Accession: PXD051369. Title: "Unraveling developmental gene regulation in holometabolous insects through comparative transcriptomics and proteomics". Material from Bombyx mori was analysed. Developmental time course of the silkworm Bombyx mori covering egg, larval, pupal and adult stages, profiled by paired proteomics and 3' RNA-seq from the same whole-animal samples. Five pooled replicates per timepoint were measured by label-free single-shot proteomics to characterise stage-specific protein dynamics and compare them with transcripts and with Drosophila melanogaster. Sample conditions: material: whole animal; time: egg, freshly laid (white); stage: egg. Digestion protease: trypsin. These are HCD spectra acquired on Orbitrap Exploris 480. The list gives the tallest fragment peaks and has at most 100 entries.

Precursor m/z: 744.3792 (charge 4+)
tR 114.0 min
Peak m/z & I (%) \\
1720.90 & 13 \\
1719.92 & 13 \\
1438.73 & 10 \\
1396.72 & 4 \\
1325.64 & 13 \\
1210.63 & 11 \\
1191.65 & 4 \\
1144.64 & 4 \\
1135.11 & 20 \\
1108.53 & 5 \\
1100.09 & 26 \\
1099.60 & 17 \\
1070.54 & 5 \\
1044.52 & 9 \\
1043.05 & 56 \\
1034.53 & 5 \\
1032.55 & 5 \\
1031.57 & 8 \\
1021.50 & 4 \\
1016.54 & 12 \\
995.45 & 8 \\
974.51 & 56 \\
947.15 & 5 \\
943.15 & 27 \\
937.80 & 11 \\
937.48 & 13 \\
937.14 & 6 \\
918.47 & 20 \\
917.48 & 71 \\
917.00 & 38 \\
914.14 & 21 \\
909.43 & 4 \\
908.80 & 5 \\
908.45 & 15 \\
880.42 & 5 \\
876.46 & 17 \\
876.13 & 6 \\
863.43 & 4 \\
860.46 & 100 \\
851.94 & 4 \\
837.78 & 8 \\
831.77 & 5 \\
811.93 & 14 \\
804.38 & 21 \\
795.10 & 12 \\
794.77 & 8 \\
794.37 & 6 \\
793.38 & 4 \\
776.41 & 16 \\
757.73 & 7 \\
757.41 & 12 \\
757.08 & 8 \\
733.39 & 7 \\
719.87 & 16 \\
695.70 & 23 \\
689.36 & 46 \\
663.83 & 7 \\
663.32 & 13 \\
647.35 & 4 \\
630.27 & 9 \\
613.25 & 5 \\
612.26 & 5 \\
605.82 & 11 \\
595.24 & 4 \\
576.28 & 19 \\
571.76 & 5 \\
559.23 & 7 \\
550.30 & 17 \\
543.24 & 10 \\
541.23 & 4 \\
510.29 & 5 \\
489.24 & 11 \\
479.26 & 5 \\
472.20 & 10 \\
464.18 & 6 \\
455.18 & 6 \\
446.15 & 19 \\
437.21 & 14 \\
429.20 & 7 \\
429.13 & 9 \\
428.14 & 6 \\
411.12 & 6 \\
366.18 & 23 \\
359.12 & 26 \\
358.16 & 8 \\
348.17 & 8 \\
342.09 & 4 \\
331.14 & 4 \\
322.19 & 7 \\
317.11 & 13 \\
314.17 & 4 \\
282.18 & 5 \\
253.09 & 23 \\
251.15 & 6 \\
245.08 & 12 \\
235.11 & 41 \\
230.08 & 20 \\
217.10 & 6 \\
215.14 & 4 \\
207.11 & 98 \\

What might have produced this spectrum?
FSNDEIALHDLPAIIDH(+57.02)VLDISGQER
How sure: good, 90%
Next best: -

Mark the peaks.
a_2: 207.11
b_2-H2O: 217.10
internal ND: 230.08
b_2: 235.11
internal DE: 245.08
internal LH: 251.15
internal HD: 253.09
internal LPA: 282.18
internal EIA: 314.17
internal SND: 317.11
internal ALH: 322.19
b_3-H2O: 331.14
internal DEI: 358.16
internal NDE: 359.12
internal LHD: 366.18
internal DEIA: 429.20
internal ALHD: 437.21
internal SNDE: 446.15
b_4: 464.18
internal NDEI: 472.20
internal LHDL: 479.26
y_4: 489.24
internal PAIID: 510.29
b_10 2+: 571.76
y_5: 576.28
y_10 2+: 605.82
y_11 2+: 663.32
y_6: 689.36
y_18 3+: 695.70
y_12 2+: 719.87
y_19 3+: 733.39
y_20 3+: 757.08
y_20 3+ isotope: 757.41
y_13 2+: 776.41
y_21 3+: 794.77
y_7: 804.38
y_14 2+: 811.93
y_22 3+: 837.78
y_15-NH3 2+: 851.94
y_15 2+: 860.46
y_23 3+: 876.13
y_23 3+ isotope: 876.46
y_24 3+: 914.14
y_16 2+: 917.00
y_8: 917.48
y_25 3+: 943.15
y_17 2+: 974.51
y_9: 1016.54
y_18-NH3 2+: 1034.53
y_18 2+: 1043.05
y_19 2+: 1099.60
y_20 2+: 1135.11
y_21 2+: 1191.65
y_10: 1210.63
y_11: 1325.64
y_12: 1438.73
y_15: 1719.92

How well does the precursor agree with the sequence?
The deviation from the calculated m/z of 744.3781 is +1.5 ppm.

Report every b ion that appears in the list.
b2, b4 and b10.